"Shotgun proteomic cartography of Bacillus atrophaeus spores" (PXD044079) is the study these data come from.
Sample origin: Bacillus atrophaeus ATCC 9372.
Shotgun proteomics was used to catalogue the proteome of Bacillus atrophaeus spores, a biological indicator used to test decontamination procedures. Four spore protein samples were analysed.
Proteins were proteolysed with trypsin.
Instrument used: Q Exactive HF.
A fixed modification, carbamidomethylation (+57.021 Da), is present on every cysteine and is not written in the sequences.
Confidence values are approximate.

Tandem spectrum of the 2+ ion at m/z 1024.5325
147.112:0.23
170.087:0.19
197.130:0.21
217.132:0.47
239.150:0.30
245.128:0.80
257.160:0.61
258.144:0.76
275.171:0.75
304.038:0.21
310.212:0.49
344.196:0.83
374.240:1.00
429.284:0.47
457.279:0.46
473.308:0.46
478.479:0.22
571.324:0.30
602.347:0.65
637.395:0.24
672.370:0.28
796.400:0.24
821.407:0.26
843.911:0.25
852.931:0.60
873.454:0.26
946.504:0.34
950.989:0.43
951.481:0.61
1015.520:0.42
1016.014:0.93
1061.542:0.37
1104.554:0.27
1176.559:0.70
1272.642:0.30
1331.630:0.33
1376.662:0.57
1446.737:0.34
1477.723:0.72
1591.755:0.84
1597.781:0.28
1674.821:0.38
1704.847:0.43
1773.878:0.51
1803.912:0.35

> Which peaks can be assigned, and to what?
y1 +K 147.112
y2 +Q 275.171
y3 +V 374.240
y4 +V 473.308
y5 +E 602.347
y8 +KTD 946.504
y9 +D 1061.542
y10 +D 1176.559
y13 +TSI 1477.723
y14 +N 1591.755
y14 2+ 796.400
y15 +L 1704.847
y15 2+ 852.931
y16 +V 1803.912
y17 2+ +P 950.989
b2 +FP 245.128
b3 +V 344.196
b4 +L 457.279
b5 +N 571.324
b6 +T 672.370
b13 1446.737
b15 +EV 1674.821
b16 +V 1773.878
b17 2+ +Q 951.481
y2-H2O 257.160
y2-NH3 258.144
y11-NH3 1272.642
a2 217.132
a4 429.284
precursor-H2O 2+ 1015.520
precursor-NH3 2+ 1016.014
PVL internal 310.212

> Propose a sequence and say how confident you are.
FPVLNTSIDDKTDEVVQK (prob. 0.99)

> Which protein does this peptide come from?
Dihydrolipoamide acetyltransferase component of pyruvate dehydrogenase complex (BATR1942_05070, A0ABM5LW19), residues 286 to 303.

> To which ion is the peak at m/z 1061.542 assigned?
That's y9 at m/z 1061.542, in other words the last 9 residues (DKTDEVVQK), charge 1+.

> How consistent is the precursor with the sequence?
Theoretical m/z 1024.5310; mass error +1.5 ppm.